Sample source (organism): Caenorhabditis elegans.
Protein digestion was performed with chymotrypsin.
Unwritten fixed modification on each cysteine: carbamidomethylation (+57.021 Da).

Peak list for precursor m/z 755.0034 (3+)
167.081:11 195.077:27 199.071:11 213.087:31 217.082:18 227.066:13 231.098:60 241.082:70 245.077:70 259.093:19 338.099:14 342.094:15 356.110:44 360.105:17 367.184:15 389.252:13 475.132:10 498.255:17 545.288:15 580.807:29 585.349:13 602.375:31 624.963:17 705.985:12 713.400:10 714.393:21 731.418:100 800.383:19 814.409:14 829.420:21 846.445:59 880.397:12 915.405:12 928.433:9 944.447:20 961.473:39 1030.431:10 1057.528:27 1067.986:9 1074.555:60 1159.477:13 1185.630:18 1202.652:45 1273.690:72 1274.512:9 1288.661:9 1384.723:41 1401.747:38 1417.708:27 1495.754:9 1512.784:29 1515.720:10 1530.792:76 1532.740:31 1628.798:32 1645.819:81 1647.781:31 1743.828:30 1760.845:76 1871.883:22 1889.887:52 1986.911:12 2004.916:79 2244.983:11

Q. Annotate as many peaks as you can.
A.
217.082 → internal ED-CO
227.066 → internal ED-H2O
231.098 → a2+
241.082 → b2-H2O+
245.077 → internal ED
259.093 → b2+
342.094 → internal DED-H2O
356.110 → b3-H2O+
360.105 → internal DED
389.252 → y3+
475.132 → internal DEDD
585.349 → y5-NH3+
602.375 → y5+
713.400 → y6-H2O+
714.393 → y6-NH3+
731.418 → y6+
814.409 → y14-H2O++
829.420 → y7-NH3+
846.445 → y7+
944.447 → y8-NH3+
961.473 → y8+
1057.528 → y9-NH3+
1074.555 → y9+
1185.630 → y10-NH3+
1202.652 → y10+
1273.690 → y11+
1384.723 → y12-NH3+
1401.747 → y12+
1512.784 → y13-H2O+
1530.792 → y13+
1628.798 → y14-NH3+
1645.819 → y14+
1743.828 → y15-NH3+
1760.845 → y15+
1871.883 → y16-H2O+
1889.887 → y16+
1986.911 → y17-H2O+
2004.916 → y17+

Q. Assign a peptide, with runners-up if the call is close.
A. EEDEDDEQAKLDDEGRTRL (confidence 99%)

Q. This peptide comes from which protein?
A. RNA polymerase-associated protein LEO1 (leo-1, Q17431), residues 188 to 206.

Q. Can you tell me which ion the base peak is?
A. m/z 731.418 is labelled y6+, which refers to the last 6 residues (EGRTRL), charge 1+.